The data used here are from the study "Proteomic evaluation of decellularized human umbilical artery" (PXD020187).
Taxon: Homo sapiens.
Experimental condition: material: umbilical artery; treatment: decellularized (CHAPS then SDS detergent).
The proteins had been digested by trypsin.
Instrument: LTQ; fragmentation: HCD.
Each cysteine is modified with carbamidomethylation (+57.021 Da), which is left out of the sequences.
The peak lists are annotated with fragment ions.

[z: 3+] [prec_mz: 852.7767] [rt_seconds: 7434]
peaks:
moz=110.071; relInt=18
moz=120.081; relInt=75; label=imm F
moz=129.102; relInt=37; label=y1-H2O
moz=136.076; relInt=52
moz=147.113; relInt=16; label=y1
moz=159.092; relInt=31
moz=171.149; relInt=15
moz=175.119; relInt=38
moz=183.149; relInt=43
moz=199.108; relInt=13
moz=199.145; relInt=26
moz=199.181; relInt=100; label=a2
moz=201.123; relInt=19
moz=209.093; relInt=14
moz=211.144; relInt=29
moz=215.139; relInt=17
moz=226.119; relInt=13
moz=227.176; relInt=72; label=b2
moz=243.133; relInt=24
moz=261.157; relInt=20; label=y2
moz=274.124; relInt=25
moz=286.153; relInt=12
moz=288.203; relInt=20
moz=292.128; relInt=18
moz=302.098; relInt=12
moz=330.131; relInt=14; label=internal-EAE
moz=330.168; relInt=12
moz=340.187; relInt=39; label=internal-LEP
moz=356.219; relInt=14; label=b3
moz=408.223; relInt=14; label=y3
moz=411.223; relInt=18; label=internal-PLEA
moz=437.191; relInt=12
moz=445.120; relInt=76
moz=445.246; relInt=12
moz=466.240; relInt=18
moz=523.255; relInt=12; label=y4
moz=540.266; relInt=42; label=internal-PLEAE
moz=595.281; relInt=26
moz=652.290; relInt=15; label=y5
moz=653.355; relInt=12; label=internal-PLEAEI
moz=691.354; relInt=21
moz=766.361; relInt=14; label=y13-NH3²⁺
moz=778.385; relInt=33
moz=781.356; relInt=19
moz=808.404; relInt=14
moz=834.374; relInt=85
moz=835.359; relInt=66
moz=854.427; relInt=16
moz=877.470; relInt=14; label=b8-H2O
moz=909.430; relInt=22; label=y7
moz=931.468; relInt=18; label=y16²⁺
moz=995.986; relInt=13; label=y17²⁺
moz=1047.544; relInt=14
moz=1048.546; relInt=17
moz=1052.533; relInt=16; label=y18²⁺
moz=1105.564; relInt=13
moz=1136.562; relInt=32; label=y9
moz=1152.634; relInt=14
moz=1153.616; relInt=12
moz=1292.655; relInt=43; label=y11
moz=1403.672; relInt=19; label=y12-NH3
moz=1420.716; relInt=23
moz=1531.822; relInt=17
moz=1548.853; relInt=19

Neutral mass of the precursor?
With 1.00728 as the proton mass, (m/z − 1.00728) × 3 = 2555.308 Da.

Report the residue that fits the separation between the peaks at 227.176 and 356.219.
Gap 129.043: glutamate (E), residue mass 129.043.

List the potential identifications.
LLEPLEAEIQQGVNLKEEDFNK - 0.99

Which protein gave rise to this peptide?
Dystrophin (DMD, P11532), residues 1793 to 1814.

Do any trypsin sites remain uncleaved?
Yes, 1: after K16.